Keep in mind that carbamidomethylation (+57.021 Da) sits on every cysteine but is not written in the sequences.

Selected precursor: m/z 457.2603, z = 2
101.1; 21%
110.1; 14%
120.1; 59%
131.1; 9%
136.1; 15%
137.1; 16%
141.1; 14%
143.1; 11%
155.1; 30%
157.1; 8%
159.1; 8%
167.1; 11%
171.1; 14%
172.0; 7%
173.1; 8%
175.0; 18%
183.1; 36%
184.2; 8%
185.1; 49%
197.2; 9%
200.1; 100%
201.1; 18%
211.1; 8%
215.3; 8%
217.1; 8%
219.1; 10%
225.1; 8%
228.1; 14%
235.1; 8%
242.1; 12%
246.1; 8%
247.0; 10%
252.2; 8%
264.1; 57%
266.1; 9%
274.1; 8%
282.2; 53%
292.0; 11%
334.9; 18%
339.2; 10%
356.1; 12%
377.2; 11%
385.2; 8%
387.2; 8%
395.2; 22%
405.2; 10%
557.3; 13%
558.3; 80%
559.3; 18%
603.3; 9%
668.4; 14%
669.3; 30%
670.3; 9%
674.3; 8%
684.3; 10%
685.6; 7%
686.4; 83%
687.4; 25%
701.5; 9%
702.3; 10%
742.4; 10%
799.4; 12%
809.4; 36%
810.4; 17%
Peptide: NLQYLPR(+10.01)
ID confidence: 99%
Neutral mass: 912.506 Da
Stretches of unproven order: none
Fragment ions: 136.1 imm. Y; 167.1 y1-18; 185.1 y1; 200.1 a2; 211.1 b2-17; 228.1 b2; 264.1 y2-18; 282.2 y2; 339.2 b3-17; 356.1 b3; 377.2 y3-18; 395.2 y3; 558.3 y4; 559.3 y4 13C; 669.3 y5-17; 670.3 y5-17 13C; 686.4 y5; 687.4 y5 13C; 799.4 y6

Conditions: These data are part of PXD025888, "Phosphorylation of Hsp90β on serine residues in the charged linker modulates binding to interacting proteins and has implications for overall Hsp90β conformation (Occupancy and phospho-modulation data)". organism=Homo sapiens. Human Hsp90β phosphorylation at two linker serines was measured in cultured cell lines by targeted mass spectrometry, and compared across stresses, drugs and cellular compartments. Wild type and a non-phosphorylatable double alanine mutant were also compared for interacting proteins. Acquired on Orbitrap Fusion. Fragments were measured at unit resolution, so match them within 0.5 m/z.